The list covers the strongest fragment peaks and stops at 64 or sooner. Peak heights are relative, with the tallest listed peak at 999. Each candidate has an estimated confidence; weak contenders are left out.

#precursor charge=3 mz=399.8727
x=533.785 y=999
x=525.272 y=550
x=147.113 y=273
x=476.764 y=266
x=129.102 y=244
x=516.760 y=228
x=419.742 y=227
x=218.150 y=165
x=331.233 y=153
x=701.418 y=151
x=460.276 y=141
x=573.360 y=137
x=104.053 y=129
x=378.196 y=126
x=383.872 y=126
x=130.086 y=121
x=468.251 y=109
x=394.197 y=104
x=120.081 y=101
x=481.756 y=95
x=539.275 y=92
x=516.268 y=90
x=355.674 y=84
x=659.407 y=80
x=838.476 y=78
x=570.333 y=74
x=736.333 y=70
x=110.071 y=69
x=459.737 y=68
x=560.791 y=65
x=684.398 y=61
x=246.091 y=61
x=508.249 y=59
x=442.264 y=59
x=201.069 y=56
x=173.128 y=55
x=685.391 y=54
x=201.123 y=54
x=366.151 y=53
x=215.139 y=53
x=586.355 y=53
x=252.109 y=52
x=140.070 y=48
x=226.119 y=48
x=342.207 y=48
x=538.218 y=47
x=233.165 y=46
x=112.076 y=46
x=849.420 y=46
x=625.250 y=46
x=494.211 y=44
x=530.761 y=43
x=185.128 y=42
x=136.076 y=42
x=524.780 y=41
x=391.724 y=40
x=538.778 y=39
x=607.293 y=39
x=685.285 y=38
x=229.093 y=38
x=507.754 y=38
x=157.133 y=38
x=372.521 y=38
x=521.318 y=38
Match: MNNHQLELAK
Certainty: very high, 99%
Mods: none
Monoisotopic mass: 1196.5972 Da
Mass error: -0.8 ppm
Matched intensity: 68%
Backbone bonds with an ion: 9 of 9
Measured neutral mass: 1196.596 Da
Order not shown by the fragments: none
Annotation: y9^2+ (533.785); y9-NH3^2+ (525.272); y1 (147.113); y8^2+ (476.764); y1-H2O (129.102); y7^2+ (419.742); y2 (218.150); y3 (331.233); y6 (701.418); y4 (460.276); y5 (573.360); M immonium (104.053); y1-NH3 (130.086); y8-NH3^2+ (468.251); prec-NH3^3+ (394.197); y7 (838.476); H immonium (110.071); y6-NH3 (684.398); b2 (246.091); internal-HQLE (508.249); y4-H2O (442.264); y2-NH3 (201.123); internal-NNH (366.151); internal-NH (252.109); y6-H2O^2+ (342.207); b5 (625.250); internal-NNHQ (494.211); internal-LA (185.128); y9-H2O^2+ (524.780); internal-NN (229.093); internal-LA-CO (157.133)

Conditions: These are HCD spectra. Material: synthetic peptides.